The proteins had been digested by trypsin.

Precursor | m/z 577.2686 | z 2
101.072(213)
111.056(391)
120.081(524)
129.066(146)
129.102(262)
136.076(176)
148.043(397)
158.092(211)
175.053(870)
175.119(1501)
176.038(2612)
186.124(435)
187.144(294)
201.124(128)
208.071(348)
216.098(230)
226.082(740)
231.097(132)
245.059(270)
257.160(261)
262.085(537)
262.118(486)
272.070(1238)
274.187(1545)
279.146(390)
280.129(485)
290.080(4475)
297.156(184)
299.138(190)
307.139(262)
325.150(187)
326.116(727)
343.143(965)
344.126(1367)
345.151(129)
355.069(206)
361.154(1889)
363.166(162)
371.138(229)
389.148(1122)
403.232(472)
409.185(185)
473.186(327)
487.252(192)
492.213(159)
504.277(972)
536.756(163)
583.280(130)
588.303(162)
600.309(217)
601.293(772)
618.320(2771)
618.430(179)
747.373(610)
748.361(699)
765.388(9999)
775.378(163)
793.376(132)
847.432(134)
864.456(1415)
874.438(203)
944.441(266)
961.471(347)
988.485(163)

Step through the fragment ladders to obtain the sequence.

From precursor m/z 577.2686 and charge 2+, the neutral mass comes to 1152.523 Da.

y series (read from the C-terminus; start 19.018, water plus a proton):
y1 175.119: +156.101 = R
y2 274.187: +99.068 = V
y3 403.232: +129.045 = E
y4 504.277: +101.045 = T
y5 618.320: +114.043 = N
y6 765.388: +147.068 = F
y7 864.456: +99.068 = V
Interval from the last y ion to the full peptide (MH+): 289.07 = a mass that would fit C(+57.02) + E

The b ladder begins at 1.007 (a proton) and is read from the N-terminus:
b1 176.038: +175.031 = M(+15.99) with the terminal +27.99
b2 290.080: +114.042 = N
b3 389.148: +99.068 = V

Calculated mass 1152.523 Da; matched peptide [+27.9949]-M[+15.9949]NVFNTEVR.

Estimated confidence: 0.90
Annotated peaks: 120.081 imm F | 148.043 a(1) | 158.092 y(1)-NH3 | 175.119 y(1) | 176.038 b(1) | 216.098 NT internal | 226.082 b(2)-CH4SO | 231.097 TE internal | 257.160 y(2)-NH3 | 262.085 a(2) | 262.118 FN internal | 272.070 b(2)-H2O | 274.187 y(2) | 290.080 b(2) | 325.150 b(3)-CH4SO | 361.154 a(3) | 363.166 FNT internal | 371.138 b(3)-H2O | 389.148 b(3) | 403.232 y(3) | 487.252 y(4)-NH3 | 504.277 y(4) | 600.309 y(5)-H2O | 601.293 y(5)-NH3 | 618.320 y(5) | 747.373 y(6)-H2O | 748.361 y(6)-NH3 | 765.388 y(6) | 847.432 y(7)-NH3 | 864.456 y(7) | 961.471 y(8)-NH3